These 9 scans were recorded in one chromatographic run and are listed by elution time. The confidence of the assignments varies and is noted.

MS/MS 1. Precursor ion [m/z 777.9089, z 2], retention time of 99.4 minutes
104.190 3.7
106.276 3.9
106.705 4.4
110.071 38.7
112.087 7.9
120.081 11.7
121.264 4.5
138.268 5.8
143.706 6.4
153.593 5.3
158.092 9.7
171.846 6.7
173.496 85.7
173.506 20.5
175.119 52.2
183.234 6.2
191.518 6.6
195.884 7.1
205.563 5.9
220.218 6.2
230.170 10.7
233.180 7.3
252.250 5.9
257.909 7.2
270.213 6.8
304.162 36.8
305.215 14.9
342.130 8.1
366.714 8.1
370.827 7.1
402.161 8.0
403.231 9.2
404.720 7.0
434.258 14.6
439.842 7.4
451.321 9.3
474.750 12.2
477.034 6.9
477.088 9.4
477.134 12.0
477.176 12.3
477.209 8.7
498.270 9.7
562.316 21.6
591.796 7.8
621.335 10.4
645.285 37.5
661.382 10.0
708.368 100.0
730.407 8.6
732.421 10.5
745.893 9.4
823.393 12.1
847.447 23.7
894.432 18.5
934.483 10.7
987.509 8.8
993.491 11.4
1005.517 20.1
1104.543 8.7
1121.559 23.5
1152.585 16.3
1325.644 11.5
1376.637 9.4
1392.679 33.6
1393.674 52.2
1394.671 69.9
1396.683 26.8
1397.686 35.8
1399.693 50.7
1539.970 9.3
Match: (tmtpro)-EQVAN(deam)SAFVER (0.99)
Formula: C61[13C]7H108N16[15N]2O23; Order not shown by the fragments: none
Assignments:
708.37 y6
175.12 y1
304.16 y2
847.45 b5
1121.56 y10
562.32 b2
1005.52 b7
894.43 y8
1152.59 b8
305.22 tag ion
434.26 b1
823.39 y7
120.08 Imm-F
993.49 y9
934.48 b6
732.42 b4
621.34 y5
661.38 b3
158.09 y1-NH3
403.23 y3
987.51 b7-H2O
112.09 Imm-R-NH3

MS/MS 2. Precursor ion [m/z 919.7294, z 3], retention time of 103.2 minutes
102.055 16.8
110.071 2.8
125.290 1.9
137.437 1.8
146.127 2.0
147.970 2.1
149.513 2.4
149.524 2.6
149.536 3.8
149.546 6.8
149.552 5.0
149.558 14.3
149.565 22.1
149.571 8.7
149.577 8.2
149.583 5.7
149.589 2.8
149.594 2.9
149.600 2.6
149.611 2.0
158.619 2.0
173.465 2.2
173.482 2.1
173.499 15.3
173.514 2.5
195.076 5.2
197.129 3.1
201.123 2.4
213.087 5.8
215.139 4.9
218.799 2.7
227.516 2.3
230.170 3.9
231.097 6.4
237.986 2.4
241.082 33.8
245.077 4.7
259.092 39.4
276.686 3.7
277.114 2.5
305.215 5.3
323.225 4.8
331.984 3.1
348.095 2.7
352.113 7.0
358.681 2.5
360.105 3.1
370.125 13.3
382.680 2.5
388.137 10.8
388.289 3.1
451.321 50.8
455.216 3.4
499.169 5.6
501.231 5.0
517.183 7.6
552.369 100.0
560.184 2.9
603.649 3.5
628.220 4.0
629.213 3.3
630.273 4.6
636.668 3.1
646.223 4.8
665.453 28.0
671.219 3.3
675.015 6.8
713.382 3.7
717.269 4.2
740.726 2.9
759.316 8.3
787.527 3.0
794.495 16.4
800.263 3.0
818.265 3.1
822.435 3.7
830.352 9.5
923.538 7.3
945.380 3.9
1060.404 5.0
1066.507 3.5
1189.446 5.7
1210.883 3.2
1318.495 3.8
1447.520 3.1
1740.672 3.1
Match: ISDGQEEADDEEEEEEEEITK(tmtpro) (0.90)
Formula: C105[13C]7H174N24[15N]2O54; Order not shown by the fragments: I1-S2, D3-Q5
Assignments:
552.37 y2
451.32 y1
665.45 y3
102.06 Imm-E
794.50 y4
370.13 internal EEE-H2O
388.14 internal EEE
830.35 b8
759.32 b7
923.54 y5
1189.45 b11
305.22 tag ion
501.23 b5
1060.40 b10
630.27 b6
945.38 b9
1318.50 b12
276.69 y2++
1447.52 b13
360.11 internal DDE
201.12 b2

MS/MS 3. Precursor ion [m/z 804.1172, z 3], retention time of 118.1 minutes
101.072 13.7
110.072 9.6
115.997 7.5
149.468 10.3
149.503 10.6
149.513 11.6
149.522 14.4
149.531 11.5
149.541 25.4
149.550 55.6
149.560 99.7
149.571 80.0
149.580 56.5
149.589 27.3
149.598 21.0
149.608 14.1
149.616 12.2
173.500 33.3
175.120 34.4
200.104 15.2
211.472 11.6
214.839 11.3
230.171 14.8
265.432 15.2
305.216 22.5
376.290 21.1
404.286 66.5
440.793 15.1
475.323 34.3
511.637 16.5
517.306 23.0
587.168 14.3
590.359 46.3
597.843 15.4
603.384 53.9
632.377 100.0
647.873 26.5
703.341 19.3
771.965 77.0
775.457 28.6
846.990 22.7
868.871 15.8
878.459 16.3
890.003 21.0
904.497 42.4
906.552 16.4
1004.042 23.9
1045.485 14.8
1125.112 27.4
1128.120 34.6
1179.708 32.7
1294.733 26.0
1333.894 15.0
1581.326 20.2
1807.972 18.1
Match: (tmtpro)-VAQPSITDN(deam)K(tmtpro)DGTVTVR (0.85)
Formula: C91[13C]14H178N24[15N]4O35; Order not shown by the fragments: P4-D8, K10-D11, G12-V16
Assignments:
632.38 y6
404.29 b1
603.38 b3
590.36 y8++
904.50 y14++
175.12 y1
475.32 b2
1179.71 y8
647.87 y9++
1294.73 y9
1004.04 y16++
305.22 tag ion
376.29 a1
890.00 b11++
1807.97 y14
101.07 Imm-Q

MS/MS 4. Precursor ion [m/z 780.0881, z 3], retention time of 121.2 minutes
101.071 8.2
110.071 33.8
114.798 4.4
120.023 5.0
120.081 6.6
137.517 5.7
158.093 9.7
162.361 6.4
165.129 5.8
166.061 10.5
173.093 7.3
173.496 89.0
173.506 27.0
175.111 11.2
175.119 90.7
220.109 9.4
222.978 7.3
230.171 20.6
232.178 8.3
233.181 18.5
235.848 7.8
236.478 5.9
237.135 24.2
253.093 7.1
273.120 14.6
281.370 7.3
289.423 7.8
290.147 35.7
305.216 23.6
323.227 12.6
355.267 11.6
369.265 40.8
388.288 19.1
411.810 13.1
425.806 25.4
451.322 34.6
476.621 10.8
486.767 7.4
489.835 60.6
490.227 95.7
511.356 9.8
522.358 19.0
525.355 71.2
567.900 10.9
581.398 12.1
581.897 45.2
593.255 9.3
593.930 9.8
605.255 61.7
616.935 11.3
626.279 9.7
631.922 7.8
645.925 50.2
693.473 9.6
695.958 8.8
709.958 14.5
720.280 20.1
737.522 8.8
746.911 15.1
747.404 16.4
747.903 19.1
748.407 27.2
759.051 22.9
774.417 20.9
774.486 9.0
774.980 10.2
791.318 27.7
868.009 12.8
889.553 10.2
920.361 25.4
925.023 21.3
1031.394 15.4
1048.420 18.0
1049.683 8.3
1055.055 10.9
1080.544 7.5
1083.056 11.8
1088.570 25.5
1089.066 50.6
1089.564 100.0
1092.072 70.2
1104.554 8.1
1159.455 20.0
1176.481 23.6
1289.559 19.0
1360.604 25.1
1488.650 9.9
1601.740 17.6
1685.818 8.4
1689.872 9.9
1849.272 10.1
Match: (tmtpro)-K(tmtpro)IQALQQQ(deam)ADDAEDR (0.99)
Formula: C86[13C]14H166N24[15N]4O35; Order not shown by the fragments: A12-E13
Assignments:
490.23 y4
175.12 y1
525.36 b4++
605.26 y5
489.84 b3++
645.93 b6++
581.90 b5++
369.27 b1++
290.15 y2
791.32 y7
425.81 b2++
920.36 y8
1360.60 y12
1176.48 y10
305.22 tag ion
925.02 b11++
774.42 p-NH3+++
720.28 y6
1159.46 y10-NH3
1289.56 y11
1048.42 y9
1601.74 y14
1031.39 y9-NH3
273.12 y2-NH3
709.96 b7++
1488.65 y13
158.09 y1-NH3
737.52 b1
101.07 Imm-Q

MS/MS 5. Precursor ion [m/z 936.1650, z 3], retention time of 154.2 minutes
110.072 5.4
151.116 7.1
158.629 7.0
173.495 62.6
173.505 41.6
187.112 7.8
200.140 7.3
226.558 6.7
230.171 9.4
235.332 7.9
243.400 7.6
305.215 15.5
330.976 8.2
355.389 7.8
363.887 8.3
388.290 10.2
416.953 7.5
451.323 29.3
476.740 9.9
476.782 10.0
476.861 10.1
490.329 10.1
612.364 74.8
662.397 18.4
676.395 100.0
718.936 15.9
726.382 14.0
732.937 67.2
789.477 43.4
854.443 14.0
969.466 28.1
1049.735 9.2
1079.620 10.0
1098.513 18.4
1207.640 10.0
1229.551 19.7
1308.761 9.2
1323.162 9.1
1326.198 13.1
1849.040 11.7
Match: (tmtpro)-K(tmtpro)LEEDQIIMEDQN(deam)C(cam)K(tmtpro) (0.98)
Formula: C101[13C]21H203N23[15N]6O40S2; Order not shown by the fragments: K1-E3, E4-D5, N13-C14
Assignments:
676.40 b6++
612.36 b5++
732.94 b7++
789.48 b8++
451.32 y1
969.47 y5
1229.55 y7
1098.51 y6
305.22 tag ion
854.44 y4
726.38 y3
490.33 b3++

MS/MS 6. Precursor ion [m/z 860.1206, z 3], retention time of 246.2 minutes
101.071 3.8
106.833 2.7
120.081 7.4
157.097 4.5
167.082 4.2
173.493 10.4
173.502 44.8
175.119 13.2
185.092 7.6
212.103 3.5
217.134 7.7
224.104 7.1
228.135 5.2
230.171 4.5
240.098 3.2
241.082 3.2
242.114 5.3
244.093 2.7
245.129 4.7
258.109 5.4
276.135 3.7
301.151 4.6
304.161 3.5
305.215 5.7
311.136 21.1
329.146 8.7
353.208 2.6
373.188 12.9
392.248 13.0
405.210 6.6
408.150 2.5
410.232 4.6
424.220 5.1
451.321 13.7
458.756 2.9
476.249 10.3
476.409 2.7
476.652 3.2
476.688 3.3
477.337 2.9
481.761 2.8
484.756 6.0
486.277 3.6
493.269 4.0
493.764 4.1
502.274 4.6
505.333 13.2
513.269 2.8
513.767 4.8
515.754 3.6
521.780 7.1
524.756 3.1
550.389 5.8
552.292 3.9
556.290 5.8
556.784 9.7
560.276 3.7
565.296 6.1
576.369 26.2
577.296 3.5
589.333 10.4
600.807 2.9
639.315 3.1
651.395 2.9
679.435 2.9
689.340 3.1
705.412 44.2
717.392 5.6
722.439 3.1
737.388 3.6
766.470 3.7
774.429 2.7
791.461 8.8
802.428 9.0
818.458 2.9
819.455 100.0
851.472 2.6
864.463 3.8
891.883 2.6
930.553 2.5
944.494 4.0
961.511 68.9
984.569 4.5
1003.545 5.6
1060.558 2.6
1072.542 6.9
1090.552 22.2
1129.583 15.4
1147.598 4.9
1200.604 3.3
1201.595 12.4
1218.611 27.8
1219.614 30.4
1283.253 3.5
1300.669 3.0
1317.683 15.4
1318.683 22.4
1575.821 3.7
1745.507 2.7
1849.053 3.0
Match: (tmtpro)-SLAENPSGSLVQEPFQLATER as its M+1 isotope (0.99)
Formula: C106[13C]7H182N28[15N]2O38; Order not shown by the fragments: P6-S7
Assignments:
819.46 b5
961.51 y8
705.41 b4
1219.61 y10 13C
1218.61 y10
576.37 b3
1318.68 y11 13C
1090.55 y9
1317.68 y11
1129.58 b9-H2O
175.12 y1
505.33 b2
392.25 b1
373.19 internal PFQ
1201.60 y10-NH3
589.33 y5
476.25 y4
802.43 b5-NH3
791.46 a5
329.15 internal PSGS
217.13 internal PF-CO
185.09 internal PS
120.08 Imm-F
224.10 internal PSG-H2O
1072.54 y9-H2O
405.21 y3
305.22 tag ion
717.39 y6
1003.55 b7
258.11 internal QE
242.11 internal PSG
228.14 internal VQ
424.22 y7-NH3++
1147.60 b9
245.13 internal PF
157.10 internal PS-CO
167.08 internal PS-H2O
944.49 y8-NH3
101.07 Imm-Q
864.46 y7
276.14 internal FQ
304.16 y2
212.10 internal NP
1200.60 y10-H2O
240.10 internal QE-H2O
1300.67 y11-NH3
477.34 a2
600.81 y10-H2O++
244.09 internal EN
1060.56 b8

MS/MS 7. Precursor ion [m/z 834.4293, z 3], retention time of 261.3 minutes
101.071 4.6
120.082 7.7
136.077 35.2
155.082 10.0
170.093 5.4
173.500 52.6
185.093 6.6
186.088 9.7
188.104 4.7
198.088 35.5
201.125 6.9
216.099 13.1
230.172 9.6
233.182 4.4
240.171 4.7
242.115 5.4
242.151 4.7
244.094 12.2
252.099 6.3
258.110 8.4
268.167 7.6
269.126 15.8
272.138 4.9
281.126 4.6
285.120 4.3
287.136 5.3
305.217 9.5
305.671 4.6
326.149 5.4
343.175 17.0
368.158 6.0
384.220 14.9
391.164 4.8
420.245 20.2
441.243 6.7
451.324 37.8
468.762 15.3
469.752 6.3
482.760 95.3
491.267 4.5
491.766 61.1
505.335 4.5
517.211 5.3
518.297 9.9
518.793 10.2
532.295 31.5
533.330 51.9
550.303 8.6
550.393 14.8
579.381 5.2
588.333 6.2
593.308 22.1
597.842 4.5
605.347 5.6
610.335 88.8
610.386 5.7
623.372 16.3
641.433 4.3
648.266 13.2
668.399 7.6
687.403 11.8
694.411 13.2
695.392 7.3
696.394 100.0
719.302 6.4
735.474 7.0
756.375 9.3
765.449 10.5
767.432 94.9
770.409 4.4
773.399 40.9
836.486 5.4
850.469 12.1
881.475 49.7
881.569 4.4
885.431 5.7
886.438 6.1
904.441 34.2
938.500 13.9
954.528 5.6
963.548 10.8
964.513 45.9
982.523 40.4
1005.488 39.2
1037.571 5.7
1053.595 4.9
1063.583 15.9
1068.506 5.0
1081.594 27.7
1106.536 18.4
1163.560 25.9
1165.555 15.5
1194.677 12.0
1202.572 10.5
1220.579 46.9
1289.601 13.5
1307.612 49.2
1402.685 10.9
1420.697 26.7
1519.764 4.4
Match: (tmtpro)-DLYANTVLSGGTTMYPGIAD(-h2o)R (0.45); alternatively (tmtpro)-DLYANTVLSGGTTMYPGLAD(-h2o)R (0.45)
The sequence fits with Ile and with Leu.
Assignments (top candidate):
696.39 b3
767.43 b4
610.34 y6
533.33 b2
881.48 b5
1307.61 y13
1220.58 y12
964.51 b6-H2O
773.40 y7
982.52 b6
1005.49 y9
198.09 internal NT-H2O
136.08 Imm-Y
904.44 y8
1081.59 b7
1420.70 y14
1163.56 y11
593.31 y6-NH3
420.25 b1
1106.54 y10
343.18 y3
1063.58 b7-H2O
269.13 internal ANT-H2O
1289.60 y13-H2O
216.10 internal NT
1194.68 b8
1402.69 y14-H2O
1202.57 y12-H2O
155.08 internal PG
186.09 internal AN
305.22 tag ion
756.38 y7-NH3
668.40 a3
268.17 internal PGI
201.13 internal TV
954.53 a6
326.15 y3-NH3
287.14 internal ANT
1053.60 a7
272.14 y2
391.16 internal GTTM
188.10 internal NT-CO
242.15 internal GIA
305.67 y6++
505.34 a2
1519.76 y15

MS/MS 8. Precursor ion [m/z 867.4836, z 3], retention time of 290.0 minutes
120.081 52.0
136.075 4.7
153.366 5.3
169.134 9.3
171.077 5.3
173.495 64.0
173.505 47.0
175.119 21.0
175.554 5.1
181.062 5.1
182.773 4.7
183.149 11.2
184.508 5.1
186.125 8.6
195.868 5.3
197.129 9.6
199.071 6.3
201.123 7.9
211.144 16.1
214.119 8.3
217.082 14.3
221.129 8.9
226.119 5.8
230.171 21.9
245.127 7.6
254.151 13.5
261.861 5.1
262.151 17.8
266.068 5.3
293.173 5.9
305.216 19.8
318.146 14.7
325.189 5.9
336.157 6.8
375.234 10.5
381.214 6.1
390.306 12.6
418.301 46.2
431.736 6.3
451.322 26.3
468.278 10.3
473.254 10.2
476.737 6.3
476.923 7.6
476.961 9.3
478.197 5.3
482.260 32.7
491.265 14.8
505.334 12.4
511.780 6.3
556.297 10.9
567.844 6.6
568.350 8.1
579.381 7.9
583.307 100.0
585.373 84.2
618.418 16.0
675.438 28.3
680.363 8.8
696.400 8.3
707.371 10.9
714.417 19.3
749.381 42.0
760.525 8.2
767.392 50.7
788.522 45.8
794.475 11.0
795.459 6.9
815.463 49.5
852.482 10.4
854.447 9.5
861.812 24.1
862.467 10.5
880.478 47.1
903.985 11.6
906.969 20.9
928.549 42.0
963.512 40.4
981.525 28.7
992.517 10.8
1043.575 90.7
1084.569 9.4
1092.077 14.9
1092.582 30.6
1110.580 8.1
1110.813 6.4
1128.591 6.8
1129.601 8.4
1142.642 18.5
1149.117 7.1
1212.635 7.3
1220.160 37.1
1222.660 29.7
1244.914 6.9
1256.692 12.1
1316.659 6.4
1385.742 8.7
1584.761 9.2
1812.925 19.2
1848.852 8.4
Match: (tmtpro)-ISLGLPVGAVINC(cam)ADNTGAK(tmtpro) with a sodium ion in place of a proton (+21.982 Da); the site is not settled (0.40)
Assignments:
418.30 b1
788.52 b5
963.51 y16++
1092.58 y19++ 13C
675.44 b4
451.32 y1
861.81 p-NH3+++
906.97 y15++
305.22 tag ion
1812.93 y15
618.42 b3
1092.08 y19++
390.31 a1
505.33 b2
794.48 y5
760.53 a5
579.38 y3

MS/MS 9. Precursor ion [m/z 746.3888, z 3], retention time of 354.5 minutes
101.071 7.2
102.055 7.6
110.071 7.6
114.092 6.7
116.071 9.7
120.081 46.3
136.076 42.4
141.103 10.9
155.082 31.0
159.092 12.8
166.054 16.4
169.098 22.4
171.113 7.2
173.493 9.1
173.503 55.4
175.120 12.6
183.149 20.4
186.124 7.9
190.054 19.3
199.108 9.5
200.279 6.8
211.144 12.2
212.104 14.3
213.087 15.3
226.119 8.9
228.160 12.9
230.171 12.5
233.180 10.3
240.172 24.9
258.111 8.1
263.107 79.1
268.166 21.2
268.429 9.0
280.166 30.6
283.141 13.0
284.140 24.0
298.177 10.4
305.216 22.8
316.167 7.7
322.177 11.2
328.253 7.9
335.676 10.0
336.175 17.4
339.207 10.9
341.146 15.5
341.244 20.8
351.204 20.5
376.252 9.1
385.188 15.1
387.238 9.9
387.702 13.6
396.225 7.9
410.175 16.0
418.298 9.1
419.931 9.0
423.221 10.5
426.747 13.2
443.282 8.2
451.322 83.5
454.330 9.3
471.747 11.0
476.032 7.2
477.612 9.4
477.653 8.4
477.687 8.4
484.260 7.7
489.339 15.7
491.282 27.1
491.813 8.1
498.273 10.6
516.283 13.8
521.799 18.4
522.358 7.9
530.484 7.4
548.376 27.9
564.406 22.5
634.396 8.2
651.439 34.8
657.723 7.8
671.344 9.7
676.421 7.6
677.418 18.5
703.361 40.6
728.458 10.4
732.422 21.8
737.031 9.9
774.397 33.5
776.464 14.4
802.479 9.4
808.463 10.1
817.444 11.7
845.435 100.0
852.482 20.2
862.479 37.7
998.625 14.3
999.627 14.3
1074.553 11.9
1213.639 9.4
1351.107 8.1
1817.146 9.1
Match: (tmtpro)-GEPDAAPLSAPAFSLVFPM(ox) (0.90)
Formula: C97[13C]7H158N20[15N]2O30S; Specificity: one end was not made by the enzyme; Order not shown by the fragments: G1-E2, P3-D4, P7-A10, P11-V16
Assignments:
845.44 b6
263.11 y2
120.08 Imm-F
703.36 b4
774.40 b5
280.17 internal PLS-H2O
491.28 b2
305.22 tag ion
166.05 y1
410.18 y3
516.28 internal PAFSL
817.44 a6
298.18 internal PLS
199.11 y2-CH4SO
1213.64 b10
258.11 internal DAA
316.17 internal PAF
102.06 Imm-E

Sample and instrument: The sample material stems from Mus musculus. Cells lysed in 2% SDS/TCEP buffer with protease and phosphatase inhibitors, boiled, clarified; protein digested and analysed by LC-MS/MS on an Orbitrap Fusion, likely isobaric-labelled multiplexes with peptide fractions. Protein cleavage by trypsin. Note that the data were acquired on Orbitrap Fusion with HCD fragmentation.